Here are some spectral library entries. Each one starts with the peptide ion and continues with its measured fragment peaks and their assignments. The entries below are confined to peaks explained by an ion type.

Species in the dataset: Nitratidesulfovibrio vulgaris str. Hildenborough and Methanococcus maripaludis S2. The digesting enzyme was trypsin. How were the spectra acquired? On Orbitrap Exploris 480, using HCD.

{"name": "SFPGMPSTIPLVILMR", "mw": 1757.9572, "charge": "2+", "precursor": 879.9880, "masses": [1239.752, 841.537, 762.938, 155.082, 286.121, 620.379, 120.081, 1142.705, 389.183, 954.617, 1427.815, 1055.664, 207.113, 371.173, 520.222, 492.231, 1524.877, 104.053, 399.227, 685.905, 502.211, 532.332, 1370.782, 419.245, 235.110, 753.928, 211.145, 870.970, 175.119, 470.209, 215.140], "heights": [100, 46, 22, 20, 17, 11, 10, 9, 7, 6, 6, 6, 5, 5, 5, 4, 4, 4, 3, 3, 3, 3, 2, 2, 2, 2, 2, 2, 2, 2, 2], "ion": ["y11", "y7", "y14 2+", "internal-PG", "internal-PGM", "y11 2+", "imm(F)", "y10", "b4", "y8", "y13", "y9", "a2", "b4-H2O", "b5", "a5", "y14", "imm(M)", "internal-PSTI", "y12 2+", "b5-H2O", "y4", "y12", "y3", "b2", "y14-H2O 2+", "internal-IP", "precursor-H2O 2+", "y1", "internal-PGMPS", "internal-TI"]}
Estimated confidence: 99%

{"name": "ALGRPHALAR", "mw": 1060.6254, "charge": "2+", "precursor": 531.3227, "masses": [664.392, 522.810, 175.120, 887.526, 398.253, 860.492, 157.134, 352.205, 859.532, 185.129, 408.748, 816.491, 430.748, 703.402, 444.267, 487.291, 332.700, 522.319, 632.366, 430.279, 112.087, 381.228, 229.130, 316.687, 158.093, 439.263, 370.258, 246.156, 567.338, 402.237, 647.368, 788.498, 359.242, 235.120, 495.806, 157.110, 342.217], "heights": [100, 75, 56, 38, 37, 36, 31, 19, 19, 16, 14, 13, 12, 12, 11, 11, 11, 9, 9, 8, 8, 6, 6, 6, 6, 6, 6, 5, 5, 5, 4, 4, 3, 3, 3, 3, 3], "ion": ["y6", "precursor-NH3 2+", "y1", "b9", "b4", "y8-NH3", "a2", "b7 2+", "a9", "b2", "b8 2+", "b8", "y8-NH3 2+", "b7", "b9 2+", "y9-NH3 2+", "y6 2+", "precursor-H2O 2+", "b6", "y4", "imm(R-NH3)", "b4-NH3", "y2-NH3", "b6 2+", "y1-NH3", "y8 2+", "a4", "y2", "y5", "y7-NH3 2+", "y6-NH3", "a8", "y3", "internal-PH", "y9 2+", "y1-H2O", "y3-NH3"]}
Estimated confidence: 99%

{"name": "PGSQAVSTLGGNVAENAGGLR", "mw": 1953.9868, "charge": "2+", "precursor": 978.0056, "masses": [1114.565, 1415.732, 441.211, 540.280, 1227.650, 1328.696, 1514.800, 370.173, 1057.542, 969.495, 787.409, 512.286, 969.002, 1585.839, 823.434, 627.312, 587.328, 716.373, 710.349, 424.183, 423.200, 886.478, 841.443, 413.216, 352.163, 242.115, 522.270, 402.247, 175.120, 1000.521, 728.361, 1168.601, 473.288, 609.302, 342.178, 299.172, 1397.721, 155.082, 287.137, 813.446, 1398.705, 880.457, 224.104, 898.463, 344.158, 1097.540, 386.206], "heights": [100, 99, 49, 49, 39, 34, 30, 26, 25, 25, 22, 15, 15, 14, 13, 13, 12, 11, 10, 9, 9, 9, 9, 9, 9, 8, 8, 8, 8, 7, 7, 6, 6, 5, 4, 4, 4, 4, 4, 4, 3, 3, 3, 3, 3, 3, 3], "ion": ["y12", "y15", "b5", "b6", "y13", "y14", "y16", "b4", "y11", "precursor-NH3 2+", "y8", "a6", "precursor-H2O 2+", "y17", "b9-H2O", "b7", "y6", "y7", "b8-H2O", "b5-NH3", "b5-H2O", "y9", "b9", "a5", "b4-H2O", "b3", "b6-H2O", "y4", "y1", "y10", "b8", "b13", "y5", "b7-H2O", "a4", "internal-QAV", "y15-H2O", "b2", "internal-SQA", "a9", "y15-NH3", "b10-H2O", "b3-H2O", "b10", "internal-GSQA", "y12-NH3", "internal-SQAV"]}
Estimated confidence: 99%

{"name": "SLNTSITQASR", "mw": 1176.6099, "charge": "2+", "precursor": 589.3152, "masses": [173.129, 762.412, 977.501, 562.295, 863.458, 675.379, 201.124, 161.092, 189.087, 171.077, 960.471, 959.483, 480.251, 216.098, 461.244, 333.189, 315.164, 188.104, 215.139, 175.119, 580.304, 262.152, 485.235, 416.216, 403.218, 398.206, 197.130], "heights": [100, 71, 69, 55, 44, 42, 37, 36, 30, 24, 16, 16, 16, 15, 11, 11, 9, 8, 8, 7, 7, 7, 6, 5, 5, 5, 4], "ion": ["a2", "y7", "y9", "y5", "y8", "y6", "b2", "internal-TS-CO", "internal-TS", "internal-TS-H2O", "y9-NH3", "y9-H2O", "y9-H2O 2+", "internal-NT", "y4", "y3", "b3", "internal-NT-CO", "internal-IT", "y1", "precursor-H2O 2+", "y2", "b5-H2O", "b4", "internal-TSIT", "b4-H2O", "internal-IT-H2O"]}
Estimated confidence: 99%

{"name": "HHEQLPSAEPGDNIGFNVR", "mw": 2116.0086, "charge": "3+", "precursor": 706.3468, "masses": [1088.551, 544.779, 592.321, 645.311, 1029.476, 991.498, 406.197, 900.434, 819.450, 385.174, 532.227, 384.152, 275.126, 441.715, 617.316, 415.202, 934.477, 102.055, 270.109, 536.261, 497.236, 829.399, 811.386, 1001.481, 535.300, 1071.526, 371.686, 238.119, 882.426, 110.072, 515.243, 175.120, 450.720, 627.301, 1217.592, 388.231, 167.082, 256.130, 508.253, 1011.470, 323.160, 185.092, 155.081, 386.160, 872.438, 404.169, 201.088, 736.859, 535.773, 258.101], "heights": [100, 98, 79, 77, 60, 27, 23, 22, 21, 18, 16, 16, 14, 13, 13, 12, 12, 10, 10, 10, 9, 8, 8, 8, 8, 7, 7, 6, 6, 6, 6, 6, 6, 5, 5, 5, 5, 5, 5, 5, 5, 5, 5, 5, 4, 4, 4, 4, 4, 3], "ion": ["y10", "y10 2+", "y5", "b5", "b9", "y9", "b7-H2O 2+", "b8", "y7", "internal-PSAE", "b4", "internal-PGDN", "b2", "b8-H2O 2+", "a5", "b7 2+", "y8", "imm(E)", "internal-PGD", "y10-NH3 2+", "internal-PGDNI", "b7", "b7-H2O", "a9", "y4", "y10-NH3", "b6 2+", "internal-PSA-H2O", "b8-H2O", "imm(H)", "b9 2+", "y1", "b8 2+", "b5-H2O", "y11", "y3", "internal-PS-H2O", "internal-PSA", "internal-HEQL", "b9-H2O", "b5 2+", "internal-PS", "internal-PG", "b3-H2O", "a8", "b3", "internal-AE", "y14 2+", "y10-H2O 2+", "b4-NH3 2+"]}
Estimated confidence: 99%